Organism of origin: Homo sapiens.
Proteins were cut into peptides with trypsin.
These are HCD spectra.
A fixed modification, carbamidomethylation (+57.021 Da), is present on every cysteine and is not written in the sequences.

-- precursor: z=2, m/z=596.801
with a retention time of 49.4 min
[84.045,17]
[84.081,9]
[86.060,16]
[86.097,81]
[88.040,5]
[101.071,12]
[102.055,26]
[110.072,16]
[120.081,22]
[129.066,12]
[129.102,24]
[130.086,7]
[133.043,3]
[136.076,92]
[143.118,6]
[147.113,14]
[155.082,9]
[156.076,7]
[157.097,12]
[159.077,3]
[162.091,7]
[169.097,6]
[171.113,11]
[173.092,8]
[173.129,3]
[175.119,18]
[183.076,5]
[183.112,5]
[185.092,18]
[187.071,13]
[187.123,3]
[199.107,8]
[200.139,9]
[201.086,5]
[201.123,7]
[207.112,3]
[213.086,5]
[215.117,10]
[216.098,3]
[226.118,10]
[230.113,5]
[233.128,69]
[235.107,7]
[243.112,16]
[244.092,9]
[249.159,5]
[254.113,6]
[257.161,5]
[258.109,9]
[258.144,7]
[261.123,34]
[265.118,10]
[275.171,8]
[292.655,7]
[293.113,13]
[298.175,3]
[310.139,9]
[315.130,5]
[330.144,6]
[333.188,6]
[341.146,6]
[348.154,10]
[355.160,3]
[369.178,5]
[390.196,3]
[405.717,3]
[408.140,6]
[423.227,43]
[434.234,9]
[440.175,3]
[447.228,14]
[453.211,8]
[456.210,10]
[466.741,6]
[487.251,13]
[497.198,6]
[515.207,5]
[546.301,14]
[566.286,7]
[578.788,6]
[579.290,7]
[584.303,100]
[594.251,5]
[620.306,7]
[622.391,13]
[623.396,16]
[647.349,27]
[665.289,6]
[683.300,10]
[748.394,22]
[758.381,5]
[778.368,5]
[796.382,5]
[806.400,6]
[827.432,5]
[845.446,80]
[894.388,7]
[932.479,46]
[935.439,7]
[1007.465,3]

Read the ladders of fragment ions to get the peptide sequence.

The neutral mass calculated from the precursor m/z 596.801 and charge 2+ is 1191.587 Da.

Here is the y series, read from the C-terminus and starting from water plus a proton (19.018):
y1 175.119: +156.101 = R
y3 333.188: +158.069 = possibly A + S, or G + T (order not shown)
y4 447.228: +114.040 = N
y5 546.301: +99.073 = V
y6 647.349: +101.048 = T
y7 748.394: +101.045 = T
y8 845.446: +97.052 = P
y9 932.479: +87.033 = S
Mass difference, last y ion to MH+: 260.12 = possibly L/I + M(+15.99), or P + Y (order not shown)

b series, read from the N-terminus, beginning at a proton (1.007):
b2 261.123: +260.116 = possibly L/I + M(+15.99), or P + Y (order not shown)
b3 348.154: +87.031 = S

Combined: [260.116]SPTTVN[158.069]R. These steps give only the mass of each gap.

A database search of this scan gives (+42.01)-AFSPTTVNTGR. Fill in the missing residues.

260.116 Da is (+42.01)-AF, whose residues add up to 260.116.
158.069 Da is TG, whose residues add up to 158.069.
The peptide's calculated mass is 1191.588 Da.

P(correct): 99%
Peak labels: y1 at 175.119, y3 at 333.188, y4 at 447.228, y5 at 546.301, y6 at 647.349, y7 at 748.394, y8 at 845.446, y8(2+) at 423.227, y9 at 932.479, y9(2+) at 466.741, b2 at 261.123, b3 at 348.154, y8-H2O at 827.432, b2-H2O at 243.112, b3-H2O at 330.144, a1 at 86.060, a2 at 233.128, immonium F at 120.081